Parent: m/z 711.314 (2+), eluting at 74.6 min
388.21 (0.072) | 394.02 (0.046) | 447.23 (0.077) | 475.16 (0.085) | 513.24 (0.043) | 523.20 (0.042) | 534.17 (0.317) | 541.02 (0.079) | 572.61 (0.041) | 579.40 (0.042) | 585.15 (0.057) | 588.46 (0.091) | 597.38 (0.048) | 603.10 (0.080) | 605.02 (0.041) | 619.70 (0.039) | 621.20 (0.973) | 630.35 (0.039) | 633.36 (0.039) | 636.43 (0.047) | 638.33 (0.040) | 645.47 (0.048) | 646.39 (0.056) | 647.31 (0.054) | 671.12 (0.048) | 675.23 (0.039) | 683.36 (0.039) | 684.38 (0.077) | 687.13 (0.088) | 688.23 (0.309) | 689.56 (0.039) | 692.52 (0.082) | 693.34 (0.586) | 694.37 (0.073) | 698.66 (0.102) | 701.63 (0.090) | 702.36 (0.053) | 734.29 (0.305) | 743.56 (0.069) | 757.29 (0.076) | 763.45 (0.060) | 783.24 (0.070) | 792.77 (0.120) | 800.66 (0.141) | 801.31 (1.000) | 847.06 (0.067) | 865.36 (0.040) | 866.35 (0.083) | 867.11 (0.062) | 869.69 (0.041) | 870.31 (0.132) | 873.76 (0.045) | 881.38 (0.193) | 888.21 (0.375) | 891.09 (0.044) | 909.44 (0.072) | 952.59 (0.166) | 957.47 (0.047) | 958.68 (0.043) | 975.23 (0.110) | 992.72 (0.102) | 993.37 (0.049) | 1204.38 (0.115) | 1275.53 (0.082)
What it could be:
1. YDDFFLSSTQAQ (secure)
Mods: none | Backbone bonds with an ion: 8 of 11 | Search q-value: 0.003 | Termini: one end was not made by the enzyme | Order not shown by the fragments: Y1-D3, T9-Q10
Fragment annotation: 801.31 b6, 621.20 y6, 888.21 b7, 534.17 y5, 688.23 b5, 734.29 y7, 881.38 y8, 870.31 b7-H2O, 1204.38 b10, 975.23 b8, 1275.53 b11, 603.10 y6-H2O, 541.02 b4, 447.23 y4, 783.24 b6-H2O, 702.36 precursor-H2O(2+), 957.47 b8-H2O, 394.02 b3, 523.20 b4-H2O

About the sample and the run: The protease here was trypsin. Acquisition: CID on LTQ Orbitrap Velos. Fragment tolerance: 0.5 m/z.